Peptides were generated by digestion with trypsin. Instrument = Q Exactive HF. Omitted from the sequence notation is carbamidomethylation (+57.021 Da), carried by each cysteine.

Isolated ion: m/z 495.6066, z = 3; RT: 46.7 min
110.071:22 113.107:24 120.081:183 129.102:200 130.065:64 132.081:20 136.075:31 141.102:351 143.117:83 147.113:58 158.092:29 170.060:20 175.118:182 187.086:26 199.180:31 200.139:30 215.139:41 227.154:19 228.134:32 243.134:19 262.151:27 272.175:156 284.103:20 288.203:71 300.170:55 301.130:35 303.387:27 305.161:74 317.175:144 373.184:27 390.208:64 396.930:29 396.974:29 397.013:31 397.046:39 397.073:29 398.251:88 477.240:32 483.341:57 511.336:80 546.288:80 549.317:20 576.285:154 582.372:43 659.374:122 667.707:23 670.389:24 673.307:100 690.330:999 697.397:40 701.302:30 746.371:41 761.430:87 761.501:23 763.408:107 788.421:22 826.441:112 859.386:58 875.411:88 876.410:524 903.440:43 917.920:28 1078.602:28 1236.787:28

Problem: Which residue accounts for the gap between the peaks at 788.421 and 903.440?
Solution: The gap amounts to 115.019; the matching residue is asparagine (N) with deamidation at residue mass 115.027.

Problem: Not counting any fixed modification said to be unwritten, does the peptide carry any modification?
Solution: Yes, it is modified: deamidation on N6.

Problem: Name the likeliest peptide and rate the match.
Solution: RLQLAN[+0.9840]EIEEIR
Posterior probability: 99%

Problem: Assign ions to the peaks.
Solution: 158.092 = y1-NH3, 175.118 = y1, 288.203 = y2, 398.251 = b3, 483.341 = a4, 511.336 = b4, 546.288 = y4, 582.372 = b5, 659.374 = y5, 697.397 = b6, 788.421 = y6, 826.441 = b7, 903.440 = y7

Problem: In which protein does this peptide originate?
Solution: Paramyosin (P06198), residues 595 to 606; it is shared, with other genes numbering 1.

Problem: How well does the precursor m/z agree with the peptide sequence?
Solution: The expected m/z is 495.6071, making the error -1.0 ppm.

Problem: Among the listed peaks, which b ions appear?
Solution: b3, b4, b5, b6 and b7.